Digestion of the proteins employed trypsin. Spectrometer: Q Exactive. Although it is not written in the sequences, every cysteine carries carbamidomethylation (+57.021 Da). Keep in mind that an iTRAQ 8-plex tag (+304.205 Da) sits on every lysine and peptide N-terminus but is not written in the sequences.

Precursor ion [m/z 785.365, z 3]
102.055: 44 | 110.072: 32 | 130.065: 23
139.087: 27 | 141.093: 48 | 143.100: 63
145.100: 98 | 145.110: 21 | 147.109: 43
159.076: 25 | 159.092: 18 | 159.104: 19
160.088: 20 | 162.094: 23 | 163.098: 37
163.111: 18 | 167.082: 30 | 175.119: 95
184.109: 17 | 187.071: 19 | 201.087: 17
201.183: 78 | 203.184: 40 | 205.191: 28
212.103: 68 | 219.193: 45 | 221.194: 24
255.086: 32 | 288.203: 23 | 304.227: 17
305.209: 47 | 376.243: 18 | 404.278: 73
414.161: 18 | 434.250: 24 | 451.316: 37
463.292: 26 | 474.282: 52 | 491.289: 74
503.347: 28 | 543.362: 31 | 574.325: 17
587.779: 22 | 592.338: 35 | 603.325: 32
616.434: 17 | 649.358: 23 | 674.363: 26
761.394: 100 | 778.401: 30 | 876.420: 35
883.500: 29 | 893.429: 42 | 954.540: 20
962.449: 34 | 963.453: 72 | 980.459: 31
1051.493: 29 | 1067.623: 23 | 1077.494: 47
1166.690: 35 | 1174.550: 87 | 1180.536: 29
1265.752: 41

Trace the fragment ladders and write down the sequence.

The precursor is at m/z 785.365, its charge is 3+, and its neutral mass is 2353.073 Da.

With water plus a proton (19.018) as the starting point, the y ladder from the C-terminus reads:
y1 175.119: +156.101 = R
y2 288.203: +113.084 = L/I
y3 474.282: +186.079 = W
y4 603.325: +129.043 = E
y5 674.363: +71.038 = A
y6 761.394: +87.031 = S
y7 876.420: +115.026 = D
y8 963.453: +87.033 = S
y9 1077.494: +114.041 = N
y10 1174.550: +97.056 = P
Last y -> MH+ (whole peptide): 1179.53 = residues left unassigned

Stepping through the b ions from the N-terminus, beginning from a proton (1.007):
b1 491.289: +490.282 = W with the terminal +304.21
b2 592.338: +101.049 = T
b3 649.358: +57.020 = G
b4 778.401: +129.043 = E
b5 893.429: +115.028 = D
b6 980.459: +87.030 = S
b7 1051.493: +71.034 = A
b8 1180.536: +129.043 = E

WTGEDSAEPNSDSAEWIR matches; calculated mass 2353.077 Da. These steps cannot tell L from I.

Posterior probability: 0.99
Fragment annotation: y1 +R = 175.119 | y2 +I = 288.203 | y3 +W = 474.282 | y4 +E = 603.325 | y5 +A = 674.363 | y6 +S = 761.394 | y7 +D = 876.420 | y8 +S = 963.453 | y9 +N = 1077.494 | y10 +P = 1174.550 | y10^2 = 587.779 | b1 +W = 491.289 | b2 +T = 592.338 | b3 +G = 649.358 | b4 +E = 778.401 | b5 +D = 893.429 | b6 +S = 980.459 | b7 +A = 1051.493 | b8 +E = 1180.536 | b2-H2O = 574.325 | b6-H2O = 962.449 | a1 = 463.292 | int. TG = 159.076 | int. PN-CO = 184.109 | int. GE = 187.071 | int. AE = 201.087 | int. PN = 212.103 | int. PNSD = 414.161 | imm E = 102.055 | imm W = 159.092